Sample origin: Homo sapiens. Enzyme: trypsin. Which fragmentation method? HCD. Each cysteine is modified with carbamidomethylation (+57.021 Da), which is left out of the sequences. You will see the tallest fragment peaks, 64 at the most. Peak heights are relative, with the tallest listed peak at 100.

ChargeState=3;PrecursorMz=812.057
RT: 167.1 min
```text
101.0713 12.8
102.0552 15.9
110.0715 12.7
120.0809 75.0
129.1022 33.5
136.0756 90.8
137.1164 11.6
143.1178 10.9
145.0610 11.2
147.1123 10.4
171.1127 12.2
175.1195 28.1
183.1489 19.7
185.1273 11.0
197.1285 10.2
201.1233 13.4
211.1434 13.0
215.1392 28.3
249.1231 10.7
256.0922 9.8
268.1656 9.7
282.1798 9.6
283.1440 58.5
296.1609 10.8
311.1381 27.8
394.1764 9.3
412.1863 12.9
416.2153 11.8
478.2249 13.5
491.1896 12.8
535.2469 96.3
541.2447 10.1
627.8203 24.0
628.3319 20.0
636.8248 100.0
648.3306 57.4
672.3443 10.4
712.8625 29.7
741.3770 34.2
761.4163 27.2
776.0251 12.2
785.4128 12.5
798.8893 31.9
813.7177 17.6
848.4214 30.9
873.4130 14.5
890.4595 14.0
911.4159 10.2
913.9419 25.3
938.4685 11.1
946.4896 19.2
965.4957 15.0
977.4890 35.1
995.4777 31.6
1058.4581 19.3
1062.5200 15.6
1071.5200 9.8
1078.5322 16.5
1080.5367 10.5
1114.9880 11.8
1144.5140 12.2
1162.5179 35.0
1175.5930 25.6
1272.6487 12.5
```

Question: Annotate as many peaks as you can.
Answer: y1 +R = 175.1195, y4 +TSD = 478.2249, y5 +G = 535.2469, y6 +L = 648.3306, y7 +L = 761.4163, y8 +E = 890.4595, y9 +S = 977.4890, y10 +T = 1078.5322, y11 +P = 1175.5930, y12 +P = 1272.6487, y12++ = 636.8248, y17++ = 938.4685, y19++ +TF = 1062.5200, b2 +FY = 311.1381, b3 +T = 412.1863, b5 +FL = 672.3443, b9 = 1162.5179, y12-H2O++ = 627.8203, y16-NH3++ = 873.4130, b3-H2O = 394.1764, b4-H2O = 541.2447, b9-H2O = 1144.5140, a2 = 283.1440, int(LG-CO) = 143.1178, int(LG) = 171.1127, int(TF) = 249.1231, int(PPT) = 296.1609, int(KN(+0.98)SC) = 491.1896, E immonium = 102.0552, F immonium = 120.0809, Y immonium = 136.0756

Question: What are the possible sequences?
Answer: FYTFLKN(+0.98)SCPPTSELLGTSDR (confidence 99%)

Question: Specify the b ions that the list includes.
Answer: b2, b3, b5 and b9.

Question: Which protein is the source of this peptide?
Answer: Glutathione peroxidase 3 (GPX3, P22352), residues 148 to 168.

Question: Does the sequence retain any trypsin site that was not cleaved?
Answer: 1, C-terminal to K6.